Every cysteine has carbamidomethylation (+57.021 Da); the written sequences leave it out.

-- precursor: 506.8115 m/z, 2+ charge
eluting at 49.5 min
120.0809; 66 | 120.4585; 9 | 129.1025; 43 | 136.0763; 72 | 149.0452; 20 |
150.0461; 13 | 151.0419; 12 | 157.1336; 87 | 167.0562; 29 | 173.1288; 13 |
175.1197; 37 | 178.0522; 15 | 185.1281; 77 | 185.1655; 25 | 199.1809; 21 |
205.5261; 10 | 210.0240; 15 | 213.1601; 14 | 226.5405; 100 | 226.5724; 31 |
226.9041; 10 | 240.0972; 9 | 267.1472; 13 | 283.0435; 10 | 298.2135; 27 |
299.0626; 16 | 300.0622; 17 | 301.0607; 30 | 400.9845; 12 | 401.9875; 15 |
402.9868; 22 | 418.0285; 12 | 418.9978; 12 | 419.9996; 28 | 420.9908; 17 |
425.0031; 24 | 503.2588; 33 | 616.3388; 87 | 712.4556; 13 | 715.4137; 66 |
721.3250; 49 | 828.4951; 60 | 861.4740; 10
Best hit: ALLVIEQAR
Reliability: confident
Close rivals: none close
Monoisotopic mass: 1011.6077 Da; Precursor mass error: +0.8 ppm; Intensity explained: 36%; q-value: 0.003; Precursor neutral mass: 1011.608 Da; Residues whose order the peaks leave open: A1-L2, E6-A8
Peaks accounted for: 175.1197 is y1; 503.2588 is y4; 616.3388 is y5; 715.4137 is y6; 828.4951 is y7; 185.1281 is b2; 298.2135 is b3; 157.1336 is a2

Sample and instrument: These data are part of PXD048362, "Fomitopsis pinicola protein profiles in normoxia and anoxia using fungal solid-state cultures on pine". Sampled organism(s): Fomitopsis pinicola. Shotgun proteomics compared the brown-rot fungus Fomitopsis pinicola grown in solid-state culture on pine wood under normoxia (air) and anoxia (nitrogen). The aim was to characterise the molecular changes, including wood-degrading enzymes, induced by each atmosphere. Protease for the digest: trypsin. Spectra from Orbitrap Exploris 480.